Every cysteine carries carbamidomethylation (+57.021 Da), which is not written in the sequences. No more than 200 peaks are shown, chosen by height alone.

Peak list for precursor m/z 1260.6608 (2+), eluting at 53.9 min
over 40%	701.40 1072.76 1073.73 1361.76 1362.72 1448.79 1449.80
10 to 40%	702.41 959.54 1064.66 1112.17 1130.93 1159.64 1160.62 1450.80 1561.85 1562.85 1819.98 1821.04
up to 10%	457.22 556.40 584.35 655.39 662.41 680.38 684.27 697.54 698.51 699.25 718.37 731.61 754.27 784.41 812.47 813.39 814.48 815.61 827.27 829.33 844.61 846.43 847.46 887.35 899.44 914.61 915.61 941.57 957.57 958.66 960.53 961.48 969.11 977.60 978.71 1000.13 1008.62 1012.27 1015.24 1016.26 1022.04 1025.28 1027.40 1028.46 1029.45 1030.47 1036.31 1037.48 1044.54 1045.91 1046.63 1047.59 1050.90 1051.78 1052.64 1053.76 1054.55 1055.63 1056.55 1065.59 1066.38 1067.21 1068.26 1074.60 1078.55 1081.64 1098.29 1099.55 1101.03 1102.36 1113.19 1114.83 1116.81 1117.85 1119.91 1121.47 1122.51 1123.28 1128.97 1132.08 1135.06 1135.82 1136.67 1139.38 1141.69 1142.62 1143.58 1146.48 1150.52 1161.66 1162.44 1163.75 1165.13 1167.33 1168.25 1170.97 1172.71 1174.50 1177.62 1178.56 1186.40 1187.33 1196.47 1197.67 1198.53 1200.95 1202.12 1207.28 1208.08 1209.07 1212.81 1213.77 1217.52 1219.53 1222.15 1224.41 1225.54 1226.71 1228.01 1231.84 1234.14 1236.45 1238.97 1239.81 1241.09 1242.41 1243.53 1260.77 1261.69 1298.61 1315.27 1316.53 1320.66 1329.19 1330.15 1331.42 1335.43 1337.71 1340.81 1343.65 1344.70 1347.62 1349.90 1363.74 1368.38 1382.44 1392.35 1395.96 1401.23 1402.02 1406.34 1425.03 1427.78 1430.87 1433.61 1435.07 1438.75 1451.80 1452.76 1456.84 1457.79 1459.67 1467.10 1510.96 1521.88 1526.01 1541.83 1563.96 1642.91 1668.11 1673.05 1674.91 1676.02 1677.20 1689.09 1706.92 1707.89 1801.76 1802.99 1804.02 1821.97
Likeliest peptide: FLDPTGSQLISPSLSYLPFGAGPR
How sure: high, 99%
Runners-up: none found
Mods: none; Elemental formula: C117H178N28O34; Calculated monoisotopic mass: 2519.3060 Da; Matched intensity: 46%; Bond coverage: 12 of 23; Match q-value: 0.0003; Protein: Steroid 17-alpha-hydroxylase/17,20 lyase (CYP17A1, Q95328); Position in protein: 417-440; Observed mass: 2519.307 Da
Explained peaks:
* 1448.79 = y14
* 1361.76 = y13
* 1449.80 = y14 M+1
* 1362.72 = y13 M+1
* 701.40 = y7
* 1159.64 = b11
* 1064.66 = y10
* 1130.93 = y22++
* 1821.04 = b17 M+1
* 959.54 = b9
* 1819.98 = b17
* 1562.85 = y15 M+1
* 702.41 = y7 M+1
* 1561.85 = y15
* 1065.59 = y10 M+1
* 1055.63 = b10-NH3
* 1054.55 = b10-H2O
* 1674.91 = y16
* 1141.69 = b11-H2O
* 814.48 = y8
* 1456.84 = b14
* 977.60 = y9
* 846.43 = b8
* 1457.79 = b14 M+1
* 1676.02 = y16 M+1
* 1344.70 = y13-NH3
* 718.37 = b7
* 457.22 = y5
* 815.61 = y8 M+1
* 1177.62 = y11
* 847.46 = b8 M+1
* 978.71 = y9 M+1
* 941.57 = b9-H2O
* 1438.75 = b14-H2O
* 1706.92 = b16
* 1056.55 = b10-NH3 M+1

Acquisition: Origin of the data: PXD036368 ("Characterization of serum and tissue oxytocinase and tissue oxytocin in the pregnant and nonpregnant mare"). Source species: Equus caballus. The protease used was trypsin. Measurements were performed with Orbitrap Fusion as the instrument. Fragment m/z values are accurate only to about 0.5.